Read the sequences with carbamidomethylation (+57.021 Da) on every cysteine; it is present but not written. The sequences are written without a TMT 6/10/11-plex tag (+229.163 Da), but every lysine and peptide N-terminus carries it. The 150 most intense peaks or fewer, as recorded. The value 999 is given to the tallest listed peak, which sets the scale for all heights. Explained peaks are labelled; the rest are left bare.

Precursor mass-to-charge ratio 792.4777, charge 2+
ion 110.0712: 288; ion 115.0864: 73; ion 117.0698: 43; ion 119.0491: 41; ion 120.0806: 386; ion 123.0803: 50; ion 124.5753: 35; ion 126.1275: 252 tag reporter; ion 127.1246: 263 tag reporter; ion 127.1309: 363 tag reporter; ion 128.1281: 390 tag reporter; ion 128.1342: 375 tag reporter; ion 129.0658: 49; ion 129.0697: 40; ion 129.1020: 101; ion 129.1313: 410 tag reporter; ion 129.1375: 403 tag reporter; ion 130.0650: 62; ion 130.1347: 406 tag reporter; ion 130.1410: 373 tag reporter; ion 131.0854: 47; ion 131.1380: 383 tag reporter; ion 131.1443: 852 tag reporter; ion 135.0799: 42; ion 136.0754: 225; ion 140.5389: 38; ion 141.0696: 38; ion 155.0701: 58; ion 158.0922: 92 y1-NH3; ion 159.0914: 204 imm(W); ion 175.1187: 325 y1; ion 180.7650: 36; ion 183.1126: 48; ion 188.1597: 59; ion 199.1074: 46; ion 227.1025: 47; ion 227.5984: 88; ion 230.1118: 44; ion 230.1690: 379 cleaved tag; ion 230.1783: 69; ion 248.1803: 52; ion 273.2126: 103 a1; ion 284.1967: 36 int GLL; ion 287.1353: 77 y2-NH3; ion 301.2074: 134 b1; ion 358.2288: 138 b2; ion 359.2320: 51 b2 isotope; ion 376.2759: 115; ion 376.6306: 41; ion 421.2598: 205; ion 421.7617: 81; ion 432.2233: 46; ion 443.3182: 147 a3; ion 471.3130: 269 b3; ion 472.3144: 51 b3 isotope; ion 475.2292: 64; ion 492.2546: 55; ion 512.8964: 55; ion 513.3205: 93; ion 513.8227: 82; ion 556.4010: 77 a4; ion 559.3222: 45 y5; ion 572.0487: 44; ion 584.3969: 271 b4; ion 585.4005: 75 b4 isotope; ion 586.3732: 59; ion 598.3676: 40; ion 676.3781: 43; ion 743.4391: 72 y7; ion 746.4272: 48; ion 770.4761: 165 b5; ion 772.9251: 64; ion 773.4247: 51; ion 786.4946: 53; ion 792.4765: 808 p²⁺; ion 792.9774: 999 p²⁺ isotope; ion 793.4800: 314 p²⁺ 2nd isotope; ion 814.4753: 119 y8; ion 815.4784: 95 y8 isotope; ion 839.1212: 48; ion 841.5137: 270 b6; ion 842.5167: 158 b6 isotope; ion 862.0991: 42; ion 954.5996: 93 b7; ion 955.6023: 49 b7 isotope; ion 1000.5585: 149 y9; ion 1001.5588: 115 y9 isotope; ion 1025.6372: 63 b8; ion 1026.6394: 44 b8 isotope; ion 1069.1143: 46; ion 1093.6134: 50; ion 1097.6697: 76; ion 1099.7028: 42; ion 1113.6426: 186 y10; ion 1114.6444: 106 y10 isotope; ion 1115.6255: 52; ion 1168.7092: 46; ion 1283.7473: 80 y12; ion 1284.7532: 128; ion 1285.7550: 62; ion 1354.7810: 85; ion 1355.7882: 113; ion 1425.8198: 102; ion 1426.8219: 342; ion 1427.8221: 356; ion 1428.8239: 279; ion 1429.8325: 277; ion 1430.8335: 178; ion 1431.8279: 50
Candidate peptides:
- AGLLWALAAALER - 99%
Monoisotopic mass: 1582.9398 Da | Bonds covered: 9 of 12 | From protein: Aldehyde dehydrogenase family 16 member A1 (Aldh16a1, Q571I9)

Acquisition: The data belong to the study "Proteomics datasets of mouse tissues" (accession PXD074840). Sample organism: Mus musculus. Recorded for this sample: strain: C57BL/6N; sex: male and female mixed in TMT set. Peptides were produced with trypsin as the protease. These are HCD spectra acquired on Orbitrap Exploris 240.